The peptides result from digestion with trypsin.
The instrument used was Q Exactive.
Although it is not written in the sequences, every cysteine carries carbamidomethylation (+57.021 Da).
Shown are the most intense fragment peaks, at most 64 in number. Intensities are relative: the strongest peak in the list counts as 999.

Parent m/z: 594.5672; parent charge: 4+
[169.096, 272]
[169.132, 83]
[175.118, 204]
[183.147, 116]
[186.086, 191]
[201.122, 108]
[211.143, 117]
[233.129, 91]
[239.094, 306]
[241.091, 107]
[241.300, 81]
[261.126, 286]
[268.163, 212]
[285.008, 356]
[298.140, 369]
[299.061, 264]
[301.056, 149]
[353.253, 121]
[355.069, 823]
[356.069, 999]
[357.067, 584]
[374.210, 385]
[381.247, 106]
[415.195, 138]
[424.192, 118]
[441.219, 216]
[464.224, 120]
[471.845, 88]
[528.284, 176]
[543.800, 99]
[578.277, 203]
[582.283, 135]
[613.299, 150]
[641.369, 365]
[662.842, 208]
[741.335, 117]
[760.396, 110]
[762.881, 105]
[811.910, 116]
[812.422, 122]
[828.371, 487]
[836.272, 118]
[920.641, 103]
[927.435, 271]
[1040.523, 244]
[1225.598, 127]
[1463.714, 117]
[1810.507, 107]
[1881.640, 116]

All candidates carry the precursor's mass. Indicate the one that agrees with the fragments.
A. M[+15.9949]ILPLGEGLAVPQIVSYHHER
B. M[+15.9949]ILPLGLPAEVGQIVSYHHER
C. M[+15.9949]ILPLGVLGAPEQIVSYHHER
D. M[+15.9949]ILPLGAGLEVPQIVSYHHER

(B)
The matched b and y ions number 11 for A, 15 for B, 11 for C and 11 for D.

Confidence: near certain, 99%
Assigned peaks:
- 175.118: y1
- 441.219: y3
- 578.277: y4
- 741.335: y5
- 828.371: y6
- 927.435: y7
- 464.224: y7++
- 1040.523: y8
- 1225.598: y10
- 613.299: y10++
- 662.842: y11++
- 762.881: y13++
- 261.126: b2
- 374.210: b3
- 641.369: b6
- 424.192: y3-NH3
- 233.129: a2
- 268.163: int(PLG)
- 298.140: int(PAE)
- 381.247: int(LPLG)
- 582.283: int(PAEVGQ)